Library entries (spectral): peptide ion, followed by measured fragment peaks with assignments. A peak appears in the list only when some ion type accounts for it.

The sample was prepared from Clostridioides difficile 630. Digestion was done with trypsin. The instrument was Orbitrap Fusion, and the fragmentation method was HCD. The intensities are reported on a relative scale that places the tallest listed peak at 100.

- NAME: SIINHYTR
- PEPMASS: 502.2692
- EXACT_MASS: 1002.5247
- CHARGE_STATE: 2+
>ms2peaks
173.128;100 = a2 | 803.416;66 = y6
690.332;63 = y5 | 576.289;35 = y4
201.123;29 = b2 | 439.230;25 = y3
288.648;16 = y4++ | 175.119;14 = y1
345.669;13 = y5++ | 393.699;13 = y6-NH3++
402.212;12 = y6++ | 786.390;11 = y6-NH3
673.307;11 = y5-NH3 | 276.167;9 = y2
252.109;8 = NH internal | 337.156;7 = y5-NH3++
365.194;6 = INH internal | 415.172;5 = NHY internal
559.265;4 = y4-NH3 | 301.129;4 = HY internal
228.134;4 = IN internal | 528.257;3 = INHY internal
458.753;3 = y7++ | 314.208;3 = b3
493.761;2 = precursor-NH3++ | 672.321;2 = y5-H2O
422.201;2 = y3-NH3 | 183.113;2 = b2-H2O
158.092;2 = y1-NH3 | 537.313;2 = a5
273.134;2 = HY-CO internal | 224.115;1 = NH-CO internal
565.307;1 = b5 | 200.139;1 = IN-CO internal
393.204;1 = y6-H2O++ | 916.501;1 = y7
785.407;1 = y6-H2O
//
Reliability: 0.99

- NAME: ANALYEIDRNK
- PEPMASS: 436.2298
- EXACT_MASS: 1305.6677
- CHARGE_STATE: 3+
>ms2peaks
645.369;100 = y5 | 774.412;91 = y6
186.087;77 = b2 | 937.474;67 = y7
265.118;52 = YE-CO internal | 169.061;50 = b2-NH3
532.279;46 = y4 | 417.255;42 = y3
293.113;40 = YE internal | 158.092;27 = a2
756.398;25 = y6-H2O | 469.238;24 = y7++
517.269;23 = y8-NH3++ | 515.257;21 = b5-H2O
257.125;20 = b3 | 628.336;18 = y5-NH3
920.458;14 = y7-NH3 | 240.096;13 = b3-NH3
514.267;12 = y4-H2O | 757.390;11 = b7-H2O
387.714;11 = y6++ | 400.229;11 = y3-NH3
261.159;9 = y2
//
Reliability: 0.99

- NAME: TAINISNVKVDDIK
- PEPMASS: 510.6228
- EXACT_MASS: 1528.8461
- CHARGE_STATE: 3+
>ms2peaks
145.097;100 = a2 | 260.197;77 = y2
1017.559;55 = y9 | 699.408;51 = y6-H2O
173.092;50 = b2 | 147.113;40 = y1
717.421;23 = y6 | 589.313;22 = y5
622.847;16 = y11++ | 458.226;13 = KVDD internal
930.520;12 = y8 | 1130.638;10 = y10
565.827;10 = y10++
//
Reliability: 0.99

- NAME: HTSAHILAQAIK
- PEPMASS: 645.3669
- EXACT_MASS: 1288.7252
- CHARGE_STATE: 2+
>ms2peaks
239.114;100 = b2 | 480.257;74 = b9++
471.253;70 = b9-H2O++ | 147.112;51 = y1
1051.620;49 = y10 | 647.328;39 = b6
251.150;38 = HI internal | 416.229;37 = b8++
636.363;37 = precursor-H2O++ | 324.166;35 = b6++
893.546;33 = y8 | 1152.678;32 = y11
530.334;31 = y5 | 506.773;28 = b10-H2O++
534.248;28 = b5 | 260.196;28 = y2
515.778;28 = b10++ | 397.182;28 = b4
756.496;27 = y7 | 407.224;27 = b8-H2O++
643.411;26 = y6 | 760.405;25 = b7
331.235;24 = y3 | 211.120;22 = a2
313.185;21 = LAQ internal
//
Reliability: 0.90

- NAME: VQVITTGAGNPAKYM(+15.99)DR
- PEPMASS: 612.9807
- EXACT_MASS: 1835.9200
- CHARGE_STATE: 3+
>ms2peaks
228.135;100 = b2 | 896.437;32 = y7
699.325;30 = y13++ | 211.109;27 = b2-NH3
327.203;20 = b3 | 667.327;17 = y13-CH4SO++
185.165;17 = VI-CO internal | 175.118;16 = y1
598.280;16 = y11++ | 648.805;16 = y12++
773.407;15 = y15-CH4SO++ | 755.872;13 = y14++
600.242;12 = y4 | 448.716;12 = y7++
1067.505;11 = y9 | 1195.550;10 = y11
946.479;10 = y8-CH4SO | 723.869;10 = y14-CH4SO++
1333.649;10 = y13-CH4SO | 1232.605;10 = y12-CH4SO
805.915;10 = y15++ isotope | 213.161;10 = VI internal
200.138;9 = a2 | 805.409;9 = y15++
664.344;8 = y5-CH4SO | 566.277;6 = y11-CH4SO++
//
Reliability: 0.99

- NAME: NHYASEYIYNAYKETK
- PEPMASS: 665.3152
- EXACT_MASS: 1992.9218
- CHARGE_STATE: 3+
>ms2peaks
865.348;100 = b7 | 252.109;92 = b2
702.284;83 = b6 | 1016.505;67 = y8
853.443;57 = y7 | 235.083;49 = b2-NH3
415.172;48 = b3 | 684.274;44 = b6-H2O
739.399;42 = y6 | 349.151;35 = YNA internal
486.209;34 = b4 | 668.360;34 = y5
505.299;34 = y4 | 248.161;30 = y2
978.431;30 = b8 | 837.353;24 = a7
359.193;23 = y3-H2O | 278.114;23 = YN internal
848.326;20 = b7-NH3 | 292.165;18 = YK internal
836.416;18 = y7-NH3 | 999.480;17 = y8-NH3
249.160;16 = YI-CO internal | 573.241;15 = b5
377.202;15 = y3 | 1129.589;13 = y9
147.113;11 = y1 | 224.114;11 = a2
555.231;11 = b5-H2O | 469.182;11 = b4-NH3
398.145;11 = b3-NH3 | 380.143;10 = SEY internal
847.337;9 = b7-H2O | 421.207;9 = YKE internal
451.182;9 = YASE internal | 508.755;8 = y8++
492.245;8 = AYKE internal | 674.286;8 = a6
207.113;8 = YA-CO internal | 433.173;8 = b7++
397.162;7 = b3-H2O | 235.108;7 = YA internal
512.216;7 = YNAY internal | 950.441;7 = a8
998.495;6 = y8-H2O | 277.155;6 = YI internal
186.088;6 = NA internal
//
Reliability: 0.99